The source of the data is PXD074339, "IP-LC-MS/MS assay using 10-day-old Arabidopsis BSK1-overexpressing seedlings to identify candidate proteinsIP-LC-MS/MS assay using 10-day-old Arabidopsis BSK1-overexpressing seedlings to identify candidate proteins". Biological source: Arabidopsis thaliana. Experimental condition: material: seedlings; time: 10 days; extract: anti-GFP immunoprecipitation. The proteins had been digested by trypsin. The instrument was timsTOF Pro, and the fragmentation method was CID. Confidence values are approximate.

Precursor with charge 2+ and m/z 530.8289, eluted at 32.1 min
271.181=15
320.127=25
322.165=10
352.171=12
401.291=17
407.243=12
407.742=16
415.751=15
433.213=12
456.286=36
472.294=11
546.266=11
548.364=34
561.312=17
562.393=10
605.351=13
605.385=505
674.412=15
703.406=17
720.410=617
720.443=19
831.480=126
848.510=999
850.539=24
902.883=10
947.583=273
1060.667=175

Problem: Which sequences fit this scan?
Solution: LVKDGFIIR
Reliability: near certain, 99%

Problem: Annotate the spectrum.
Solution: [(271.181, "y2-NH3"), (320.127, "DGF internal"), (401.291, "y3"), (415.751, "y7-H2O^2"), (433.213, "DGFI internal"), (456.286, "b4"), (548.364, "y4"), (605.385, "y5"), (720.410, "y6"), (831.480, "y7-NH3"), (848.510, "y7"), (947.583, "y8"), (1060.667, "parent")]